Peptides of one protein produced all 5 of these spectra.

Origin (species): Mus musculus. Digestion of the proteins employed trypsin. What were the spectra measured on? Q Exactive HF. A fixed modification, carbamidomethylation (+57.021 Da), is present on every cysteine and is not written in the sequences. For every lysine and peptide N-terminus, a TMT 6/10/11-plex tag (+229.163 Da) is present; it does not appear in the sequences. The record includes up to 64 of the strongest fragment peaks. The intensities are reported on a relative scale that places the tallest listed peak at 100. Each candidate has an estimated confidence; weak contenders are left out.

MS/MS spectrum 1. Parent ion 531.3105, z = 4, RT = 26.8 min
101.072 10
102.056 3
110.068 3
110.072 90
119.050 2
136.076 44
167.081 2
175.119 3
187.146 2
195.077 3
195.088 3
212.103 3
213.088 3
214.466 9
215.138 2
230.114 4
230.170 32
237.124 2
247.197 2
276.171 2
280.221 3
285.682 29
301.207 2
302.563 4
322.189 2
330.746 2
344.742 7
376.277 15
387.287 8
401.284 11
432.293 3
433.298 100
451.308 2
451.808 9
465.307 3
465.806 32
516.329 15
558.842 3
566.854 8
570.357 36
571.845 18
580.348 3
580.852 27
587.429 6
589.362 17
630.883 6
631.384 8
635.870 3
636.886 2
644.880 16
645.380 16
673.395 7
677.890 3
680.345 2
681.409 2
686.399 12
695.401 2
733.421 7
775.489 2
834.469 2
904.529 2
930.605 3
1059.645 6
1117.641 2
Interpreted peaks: 101.072 [immonium Q], 102.056 [immonium E], 110.072 [immonium H], 136.076 [immonium Y], 187.146 [int. TL-CO], 195.088 [int. HG], 212.103 [int. TQ-H2O], 215.138 [int. TL], 230.114 [int. TQ], 230.170 [cleaved tag], 285.682 [y3(2+)], 344.742 [b2(2+)], 376.277 [y1], 401.284 [b3(2+)], 433.298 [y2], 465.806 [b4(2+)], 570.357 [y3], 571.845 [b6-H2O(2+)], 580.852 [b6(2+)], 587.429 [b1], 635.870 [b7-H2O(2+)], 644.880 [b7(2+)], 645.380 [b7(2+) iso1], 686.399 [b8-H2O(2+)], 695.401 [b8(2+)], 733.421 [y4], 834.469 [y5], 930.605 [b4], 1059.645 [b5]
Match: KTLEETQTYHGK, probability 99%

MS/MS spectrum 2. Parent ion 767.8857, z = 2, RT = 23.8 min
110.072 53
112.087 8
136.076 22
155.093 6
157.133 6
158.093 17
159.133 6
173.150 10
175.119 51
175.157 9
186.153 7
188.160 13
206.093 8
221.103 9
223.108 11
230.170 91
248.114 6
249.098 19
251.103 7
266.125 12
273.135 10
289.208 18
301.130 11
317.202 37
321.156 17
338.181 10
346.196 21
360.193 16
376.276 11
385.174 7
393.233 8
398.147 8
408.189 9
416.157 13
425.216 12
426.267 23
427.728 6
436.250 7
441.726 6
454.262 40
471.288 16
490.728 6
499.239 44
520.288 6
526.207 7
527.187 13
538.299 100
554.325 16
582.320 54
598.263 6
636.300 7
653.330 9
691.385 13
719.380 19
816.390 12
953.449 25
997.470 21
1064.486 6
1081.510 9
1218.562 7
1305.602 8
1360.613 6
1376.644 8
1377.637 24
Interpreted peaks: 110.072 [immonium H], 112.087 [immonium R-NH3], 136.076 [immonium Y], 158.093 [y1-NH3], 175.119 [y1], 223.108 [int. SY-CO], 230.170 [cleaved tag], 251.103 [int. SY], 266.125 [int. HQ], 273.135 [int. HY-CO], 289.208 [a1], 301.130 [int. HY], 317.202 [b1], 321.156 [y2-NH3], 338.181 [y2], 408.189 [y3-NH3], 416.157 [int. HYD], 425.216 [y3], 426.267 [a2], 436.250 [b2-H2O], 441.726 [b5(2+)], 454.262 [b2], 490.728 [b6-NH3(2+)], 499.239 [b6(2+)], 520.288 [y4-H2O], 538.299 [y4], 554.325 [a3], 582.320 [b3], 636.300 [y5-NH3], 653.330 [y5], 691.385 [a4], 719.380 [b4], 816.390 [y6], 953.449 [y7], 997.470 [b6], 1064.486 [y8-NH3], 1081.510 [y8], 1218.562 [y9]
Match: SHQHYDLSYR, probability 99%

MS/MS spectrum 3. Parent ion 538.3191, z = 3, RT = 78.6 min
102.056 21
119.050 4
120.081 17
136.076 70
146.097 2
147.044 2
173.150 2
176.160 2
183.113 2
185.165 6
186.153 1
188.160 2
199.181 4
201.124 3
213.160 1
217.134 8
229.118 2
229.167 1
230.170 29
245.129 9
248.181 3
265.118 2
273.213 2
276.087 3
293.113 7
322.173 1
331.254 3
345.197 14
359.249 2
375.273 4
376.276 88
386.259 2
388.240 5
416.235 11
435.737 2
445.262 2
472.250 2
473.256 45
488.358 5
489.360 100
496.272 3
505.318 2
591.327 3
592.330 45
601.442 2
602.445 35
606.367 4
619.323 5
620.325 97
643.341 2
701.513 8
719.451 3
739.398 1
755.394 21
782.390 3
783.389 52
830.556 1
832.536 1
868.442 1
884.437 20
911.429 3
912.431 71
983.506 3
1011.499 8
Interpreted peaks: 102.056 [immonium E], 120.081 [immonium F], 136.076 [immonium Y], 185.165 [int. VI-CO], 201.124 [int. EV-CO], 213.160 [int. VI], 229.118 [int. EV], 230.170 [cleaved tag], 265.118 [int. YE-CO], 293.113 [int. YE], 345.197 [b1], 359.249 [y1-NH3], 376.276 [y1], 388.240 [a2], 416.235 [b2], 445.262 [a3], 473.256 [b3], 489.360 [y2], 592.330 [a4], 602.445 [y3], 620.325 [b4], 701.513 [y4], 755.394 [a5], 783.389 [b5], 830.556 [y5], 884.437 [a6], 912.431 [b6], 983.506 [a7], 1011.499 [b7]
Match: DAGFYEVILK, probability 99%

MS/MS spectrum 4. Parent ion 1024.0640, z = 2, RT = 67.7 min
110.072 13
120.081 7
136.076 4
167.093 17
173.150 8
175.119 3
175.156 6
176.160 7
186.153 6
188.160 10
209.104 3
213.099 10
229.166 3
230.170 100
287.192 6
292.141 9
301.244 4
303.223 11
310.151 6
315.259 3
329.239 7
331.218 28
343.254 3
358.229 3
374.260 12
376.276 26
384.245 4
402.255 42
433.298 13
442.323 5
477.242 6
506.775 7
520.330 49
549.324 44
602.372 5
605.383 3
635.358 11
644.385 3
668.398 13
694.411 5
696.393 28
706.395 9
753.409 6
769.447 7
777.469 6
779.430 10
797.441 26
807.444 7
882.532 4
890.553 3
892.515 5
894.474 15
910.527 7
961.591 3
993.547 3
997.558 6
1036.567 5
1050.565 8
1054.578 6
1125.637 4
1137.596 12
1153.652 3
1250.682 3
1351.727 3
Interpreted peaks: 120.081 [immonium F], 230.170 [cleaved tag], 303.223 [a1], 331.218 [b1], 374.260 [a2], 376.276 [y1], 384.245 [b2-H2O], 402.255 [b2], 433.298 [y2], 520.330 [y3], 549.324 [b3], 635.358 [y4], 668.398 [a4], 696.393 [b4], 706.395 [y5], 769.447 [a5], 779.430 [b5-H2O], 797.441 [b5], 807.444 [y6], 882.532 [a6], 892.515 [b6-H2O], 894.474 [y7], 910.527 [b6], 993.547 [y8], 997.558 [b7], 1036.567 [b8-H2O], 1050.565 [y9], 1054.578 [b8], 1137.596 [y10], 1153.652 [b9], 1250.682 [y11], 1351.727 [y12]
Match: TAFFTISGVSTADSGK, probability 99%

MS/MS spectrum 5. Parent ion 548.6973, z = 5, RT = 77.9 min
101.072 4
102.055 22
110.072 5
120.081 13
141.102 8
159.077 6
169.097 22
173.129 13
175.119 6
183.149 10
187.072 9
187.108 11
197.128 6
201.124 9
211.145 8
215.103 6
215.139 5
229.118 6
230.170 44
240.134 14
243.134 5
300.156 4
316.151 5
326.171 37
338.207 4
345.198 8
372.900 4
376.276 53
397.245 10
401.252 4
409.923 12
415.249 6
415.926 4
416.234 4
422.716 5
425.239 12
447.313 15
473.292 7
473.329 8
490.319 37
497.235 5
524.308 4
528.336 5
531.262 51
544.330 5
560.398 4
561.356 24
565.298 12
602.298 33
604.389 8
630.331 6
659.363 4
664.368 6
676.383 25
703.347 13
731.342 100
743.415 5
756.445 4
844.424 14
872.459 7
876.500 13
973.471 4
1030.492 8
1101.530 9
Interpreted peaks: 102.055 [immonium E], 141.102 [int. AP-CO], 159.077 [int. AD-CO], 169.097 [int. AP], 173.129 [int. SL-CO], 183.149 [int. PL-CO], 187.072 [int. AD], 187.108 [int. VS], 201.124 [int. SL], 211.145 [int. PL], 215.103 [int. DV], 215.139 [int. EI-CO], 229.118 [int. LD], 230.170 [cleaved tag], 240.134 [int. APA], 243.134 [int. EI], 300.156 [int. IEG], 316.151 [int. SLD], 326.171 [int. PLD], 345.198 [b1], 376.276 [y1], 416.234 [b2], 425.239 [int. PLDV], 473.292 [y2-NH3], 490.319 [y2], 524.308 [int. PLDVV], 531.262 [b3], 544.330 [y3-NH3], 561.356 [y3], 565.298 [int. PAAPLD], 602.298 [b4], 659.363 [y4-NH3], 676.383 [y4], 703.347 [a5], 731.342 [b5], 844.424 [b6], 876.500 [y6], 973.471 [b7], 1030.492 [b8], 1101.530 [b9]
Match: DADAEIEGAPAAPLDVVSLDANK, probability 99%

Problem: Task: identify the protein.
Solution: Myomesin-1 (Myom1, Q62234).